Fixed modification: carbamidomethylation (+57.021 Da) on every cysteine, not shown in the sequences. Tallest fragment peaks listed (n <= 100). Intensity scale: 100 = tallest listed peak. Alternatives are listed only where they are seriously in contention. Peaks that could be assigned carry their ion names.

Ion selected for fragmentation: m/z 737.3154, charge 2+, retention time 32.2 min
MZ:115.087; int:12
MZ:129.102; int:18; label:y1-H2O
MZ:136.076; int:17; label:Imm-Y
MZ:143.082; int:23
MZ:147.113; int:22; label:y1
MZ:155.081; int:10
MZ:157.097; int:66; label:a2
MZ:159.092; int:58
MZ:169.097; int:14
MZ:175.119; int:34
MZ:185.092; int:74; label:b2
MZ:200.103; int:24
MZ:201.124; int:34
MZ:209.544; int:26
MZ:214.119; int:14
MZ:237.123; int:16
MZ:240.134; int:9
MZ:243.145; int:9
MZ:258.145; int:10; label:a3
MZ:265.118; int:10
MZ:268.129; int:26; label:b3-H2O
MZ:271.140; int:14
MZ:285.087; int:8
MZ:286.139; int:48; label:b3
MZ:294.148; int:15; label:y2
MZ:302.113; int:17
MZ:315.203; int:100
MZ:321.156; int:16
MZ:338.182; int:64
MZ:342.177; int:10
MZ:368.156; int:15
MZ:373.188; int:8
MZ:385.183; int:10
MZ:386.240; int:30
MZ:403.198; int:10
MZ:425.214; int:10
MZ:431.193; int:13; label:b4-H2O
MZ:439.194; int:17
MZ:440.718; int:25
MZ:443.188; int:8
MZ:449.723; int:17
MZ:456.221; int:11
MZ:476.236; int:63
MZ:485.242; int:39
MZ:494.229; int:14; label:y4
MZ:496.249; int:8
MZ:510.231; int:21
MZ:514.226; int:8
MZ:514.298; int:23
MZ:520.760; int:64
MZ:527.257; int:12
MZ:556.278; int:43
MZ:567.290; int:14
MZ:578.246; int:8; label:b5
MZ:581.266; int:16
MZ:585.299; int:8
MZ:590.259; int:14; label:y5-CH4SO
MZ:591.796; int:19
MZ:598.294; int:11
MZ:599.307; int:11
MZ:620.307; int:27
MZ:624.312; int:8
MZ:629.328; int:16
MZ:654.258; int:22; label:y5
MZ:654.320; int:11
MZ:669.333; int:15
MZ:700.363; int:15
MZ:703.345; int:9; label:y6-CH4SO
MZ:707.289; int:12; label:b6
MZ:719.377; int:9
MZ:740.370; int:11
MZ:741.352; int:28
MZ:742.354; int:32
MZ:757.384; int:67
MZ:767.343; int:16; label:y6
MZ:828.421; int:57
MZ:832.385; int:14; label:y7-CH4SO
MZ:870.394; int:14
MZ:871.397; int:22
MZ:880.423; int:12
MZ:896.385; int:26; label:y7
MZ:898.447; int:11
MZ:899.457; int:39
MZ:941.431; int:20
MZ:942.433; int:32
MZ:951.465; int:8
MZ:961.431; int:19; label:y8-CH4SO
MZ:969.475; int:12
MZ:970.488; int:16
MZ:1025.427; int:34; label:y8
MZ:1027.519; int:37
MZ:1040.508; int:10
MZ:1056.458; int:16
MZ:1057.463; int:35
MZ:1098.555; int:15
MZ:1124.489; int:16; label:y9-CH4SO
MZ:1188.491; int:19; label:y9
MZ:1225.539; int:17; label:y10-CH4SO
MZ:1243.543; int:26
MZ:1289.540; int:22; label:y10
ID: [Delta:H(2)C(2)]-SATYEEICAEM[Oxidation]K (prob. 0.75) or something else (prob. 0.25)
Precursor neutral mass: 1472.616 Da

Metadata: Sampled organism(s): Cupriavidus necator H16. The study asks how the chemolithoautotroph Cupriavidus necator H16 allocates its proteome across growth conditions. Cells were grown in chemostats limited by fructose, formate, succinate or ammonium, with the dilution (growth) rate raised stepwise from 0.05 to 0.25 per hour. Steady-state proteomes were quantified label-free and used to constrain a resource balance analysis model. Conditions of this sample: strain: H16 (DSM 428); genome: GCA_000009285.2; material: whole cells; setting: chemostat steady state; medium: minimal medium, ammonium limitation (fructose carbon source); dilution rate: 0.20 per hour. Digestion was done with trypsin. Fragment spectra were generated by HCD and measured on Q Exactive HF.